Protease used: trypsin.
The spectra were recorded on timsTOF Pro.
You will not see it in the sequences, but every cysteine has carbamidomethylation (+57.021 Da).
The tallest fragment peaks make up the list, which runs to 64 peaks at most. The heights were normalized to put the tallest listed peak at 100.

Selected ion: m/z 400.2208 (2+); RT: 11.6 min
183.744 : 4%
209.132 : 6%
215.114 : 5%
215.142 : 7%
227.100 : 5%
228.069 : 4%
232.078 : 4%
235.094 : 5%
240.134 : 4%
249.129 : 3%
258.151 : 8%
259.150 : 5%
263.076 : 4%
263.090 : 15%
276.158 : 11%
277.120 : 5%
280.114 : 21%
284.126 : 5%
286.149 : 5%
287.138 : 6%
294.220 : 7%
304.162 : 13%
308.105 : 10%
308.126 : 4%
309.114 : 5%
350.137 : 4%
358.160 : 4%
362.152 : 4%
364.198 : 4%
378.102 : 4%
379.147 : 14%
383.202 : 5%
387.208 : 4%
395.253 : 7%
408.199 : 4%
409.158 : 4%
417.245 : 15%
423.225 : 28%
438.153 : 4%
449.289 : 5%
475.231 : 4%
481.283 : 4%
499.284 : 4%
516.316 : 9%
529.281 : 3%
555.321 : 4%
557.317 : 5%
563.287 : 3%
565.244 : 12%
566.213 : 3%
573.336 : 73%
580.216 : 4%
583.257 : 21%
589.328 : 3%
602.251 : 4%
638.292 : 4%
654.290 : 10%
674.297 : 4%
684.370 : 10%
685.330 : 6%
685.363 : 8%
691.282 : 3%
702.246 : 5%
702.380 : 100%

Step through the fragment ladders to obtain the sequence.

The precursor at m/z 400.2208 with charge 2+ has a neutral mass of 798.427 Da.

The y ions, taken from the C-terminus, build up from water plus a proton (19.018):
y2 304.162: +285.144 = possibly E + R, or V + W
y3 417.245: +113.083 = L/I
y4 516.316: +99.071 = V
y5 573.336: +57.020 = G
y6 702.380: +129.044 = E
Interval from the last y ion to the full peptide (MH+): 97.05 = P

b ions: N-terminus first, starting mass one proton (1.007):
b2 227.100: +226.093 = possibly E + P
b3 284.126: +57.026 = G

Result: PEGVL[gap 285.144], incomplete where a mass is shown. Mass does not tell L from I, so L stands for either.

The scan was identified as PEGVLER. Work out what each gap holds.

ER weighs 285.144, for the gap of 285.144.
The peptide's calculated mass is 798.424 Da.

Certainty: 98%
Identified fragments: y2 = 304.16, y3 = 417.25, y4 = 516.32, y5 = 573.34, y6 = 702.38, b2 = 227.10, b3 = 284.13, y2-18 = 286.15, y2-17 = 287.14, y4-17 = 499.28, y5-18 = 555.32, y6-18 = 684.37